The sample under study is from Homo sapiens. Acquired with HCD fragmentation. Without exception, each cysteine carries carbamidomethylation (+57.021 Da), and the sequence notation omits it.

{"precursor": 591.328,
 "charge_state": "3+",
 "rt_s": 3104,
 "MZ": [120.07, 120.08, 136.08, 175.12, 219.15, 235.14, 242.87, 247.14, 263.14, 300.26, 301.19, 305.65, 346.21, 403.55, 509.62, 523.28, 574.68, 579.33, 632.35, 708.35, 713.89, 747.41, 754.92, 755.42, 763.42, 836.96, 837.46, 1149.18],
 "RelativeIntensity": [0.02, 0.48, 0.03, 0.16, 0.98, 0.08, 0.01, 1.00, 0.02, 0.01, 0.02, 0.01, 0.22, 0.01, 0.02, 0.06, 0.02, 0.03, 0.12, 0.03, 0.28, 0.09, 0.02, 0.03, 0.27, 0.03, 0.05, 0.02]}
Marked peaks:
175.12 → y1 +R
523.28 → y4 +PNH
708.35 → y6 +GQ
632.35 → y11++
713.89 → y12++ +Y
763.42 → y13++ +V
836.96 → y14++ +F
247.14 → b2 +VF
346.21 → b3 +V
219.15 → a2
235.14 → int VY-CO
263.14 → int VY
120.08 → immonium F
136.08 → immonium Y
837.46 → y14++ iso1
Shortlist:
- VFVYGTLKRGQPNHR (99%)
Modifications: none
Calculated monoisotopic mass: 1770.9642 Da
Taxon: Homo sapiens
Order taken from the database: G5-R9, G10-Q11, P12-H14